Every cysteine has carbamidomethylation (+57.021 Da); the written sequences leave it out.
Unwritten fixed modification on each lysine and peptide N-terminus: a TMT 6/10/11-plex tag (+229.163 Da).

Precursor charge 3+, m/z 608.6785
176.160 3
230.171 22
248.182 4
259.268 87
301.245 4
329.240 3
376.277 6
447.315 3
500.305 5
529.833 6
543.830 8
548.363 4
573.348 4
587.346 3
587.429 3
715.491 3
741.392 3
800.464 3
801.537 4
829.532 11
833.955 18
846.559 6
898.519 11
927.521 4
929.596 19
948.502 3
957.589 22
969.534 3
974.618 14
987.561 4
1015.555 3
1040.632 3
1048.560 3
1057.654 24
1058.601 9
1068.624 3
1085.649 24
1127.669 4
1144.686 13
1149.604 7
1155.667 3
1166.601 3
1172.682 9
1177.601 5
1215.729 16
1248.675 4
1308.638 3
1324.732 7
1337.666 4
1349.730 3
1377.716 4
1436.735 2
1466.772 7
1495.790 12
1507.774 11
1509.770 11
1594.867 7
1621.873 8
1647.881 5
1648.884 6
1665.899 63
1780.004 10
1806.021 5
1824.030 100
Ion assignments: 376.277 is y1 +K, 447.315 is y2 +A, 548.363 is y3 +T, 1324.732 is y11, 1495.790 is y13 +GN, 329.240 is b1 +V, 500.305 is b3 +GN, 948.502 is b7, 1177.601 is b10 +GAT, 1377.716 is b12 +VT, 301.245 is a1, 1149.604 is a10, 1349.730 is a12, 1824.030 is precursor, 230.171 is intact tag
Plausible peptides:
  VGNPTVEGATVTAK and a sodium ion in place of a proton (+21.982 Da), position not fixed by the fragments (toss-up, 40%)
  something unlisted (toss-up, 60%)
Observed mass: 1823.014 Da

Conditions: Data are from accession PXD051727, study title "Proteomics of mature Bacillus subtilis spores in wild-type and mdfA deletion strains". The sample material stems from Bacillus subtilis PY79. The sample: strain: PY79; material: mature spores; extract: high pH reversed-phase peptide fraction; fraction: 4. The digestion used trypsin. Run on Orbitrap Fusion.